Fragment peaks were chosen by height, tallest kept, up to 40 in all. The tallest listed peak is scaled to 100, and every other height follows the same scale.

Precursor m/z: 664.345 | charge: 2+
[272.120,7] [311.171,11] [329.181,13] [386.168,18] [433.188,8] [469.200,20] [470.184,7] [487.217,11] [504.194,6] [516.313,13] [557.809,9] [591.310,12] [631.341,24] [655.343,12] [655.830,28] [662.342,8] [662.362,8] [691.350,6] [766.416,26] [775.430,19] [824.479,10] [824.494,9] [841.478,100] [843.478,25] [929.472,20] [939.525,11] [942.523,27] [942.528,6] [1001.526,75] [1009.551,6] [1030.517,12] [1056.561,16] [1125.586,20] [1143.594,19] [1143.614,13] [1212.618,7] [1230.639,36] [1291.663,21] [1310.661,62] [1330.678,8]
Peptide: PSSNTPLDDLIR [99%]
Chemical formula: C56H94N16O21; Matched intensity: 47%; Backbone bonds with an ion: 7 of 11; From protein: ABC transporter, ATP-binding protein cydC (cydC, A0A0H3C4M4); Protein positions: 2-13; Species: Caulobacter vibrioides; Precursor neutral mass: 1326.675 Da
Assigned peaks:
mz,ion
516.313,y4
631.341,y5
841.478,y7
942.523,y8
1056.561,y9
1143.594,y10
1230.639,y11
272.120,b3
386.168,b4
487.217,b5
1125.586,y10-H2O
1212.618,y11-H2O
469.200,b5-H2O
470.184,b5-NH3
655.343,prec-H2O++
655.830,prec-NH3++

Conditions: Sampled organism(s): Caulobacter vibrioides NA1000. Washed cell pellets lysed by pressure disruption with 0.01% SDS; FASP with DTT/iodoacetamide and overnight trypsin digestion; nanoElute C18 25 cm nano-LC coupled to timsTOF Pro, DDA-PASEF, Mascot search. Sample conditions: strain: NA1000; material: whole cells. Protease for the digest: trypsin. Acquisition instrument: timsTOF Pro.